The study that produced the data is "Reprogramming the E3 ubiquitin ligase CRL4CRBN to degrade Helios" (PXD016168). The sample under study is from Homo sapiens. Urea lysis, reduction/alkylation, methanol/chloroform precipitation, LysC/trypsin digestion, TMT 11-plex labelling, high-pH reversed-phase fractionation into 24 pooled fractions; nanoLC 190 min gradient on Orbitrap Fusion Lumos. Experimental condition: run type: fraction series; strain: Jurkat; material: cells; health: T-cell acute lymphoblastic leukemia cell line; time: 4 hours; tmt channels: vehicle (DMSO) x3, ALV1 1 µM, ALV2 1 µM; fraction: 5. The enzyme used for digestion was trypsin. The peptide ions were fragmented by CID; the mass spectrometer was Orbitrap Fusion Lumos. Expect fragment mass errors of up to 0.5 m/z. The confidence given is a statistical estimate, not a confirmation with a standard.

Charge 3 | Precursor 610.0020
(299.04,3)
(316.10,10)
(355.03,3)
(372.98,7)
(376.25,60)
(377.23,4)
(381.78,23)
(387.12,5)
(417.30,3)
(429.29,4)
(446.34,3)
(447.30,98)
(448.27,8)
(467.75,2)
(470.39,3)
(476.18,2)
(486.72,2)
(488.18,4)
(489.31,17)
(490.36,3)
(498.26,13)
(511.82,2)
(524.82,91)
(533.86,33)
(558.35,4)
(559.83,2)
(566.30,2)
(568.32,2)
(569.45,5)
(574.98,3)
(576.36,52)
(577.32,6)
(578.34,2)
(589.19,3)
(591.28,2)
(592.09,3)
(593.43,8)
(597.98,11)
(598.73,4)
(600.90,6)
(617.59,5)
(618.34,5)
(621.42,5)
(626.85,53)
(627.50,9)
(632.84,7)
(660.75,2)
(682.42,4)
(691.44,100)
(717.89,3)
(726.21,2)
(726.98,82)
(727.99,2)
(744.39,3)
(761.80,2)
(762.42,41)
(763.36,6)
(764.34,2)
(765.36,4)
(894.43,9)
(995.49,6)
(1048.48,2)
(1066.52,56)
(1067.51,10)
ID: (tmt)-STSLFETAWEAK(tmt) (99%)
Precursor error: +1.2 ppm | Explained intensity: 84% | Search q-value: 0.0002 | Order taken from the database: S1-L4
Matched peaks: 376.25 -> y1 | 447.30 -> y2 | 576.36 -> y3 | 762.42 -> y4 | 381.78 -> y4(2+) | 467.75 -> y6(2+) | 618.34 -> b4 | 765.36 -> b5 | 894.43 -> b6 | 995.49 -> b7 | 498.26 -> b7(2+) | 1066.52 -> b8 | 533.86 -> b8(2+) | 626.85 -> b9(2+) | 691.44 -> b10(2+) | 726.98 -> b11(2+) | 429.29 -> y2-H2O | 558.35 -> y3-H2O | 744.39 -> y4-H2O | 489.31 -> b7-H2O(2+) | 524.82 -> b8-H2O(2+) | 377.23 -> y1 isotope | 448.27 -> y2 isotope | 577.32 -> y3 isotope | 763.36 -> y4 isotope | 1067.51 -> b8 isotope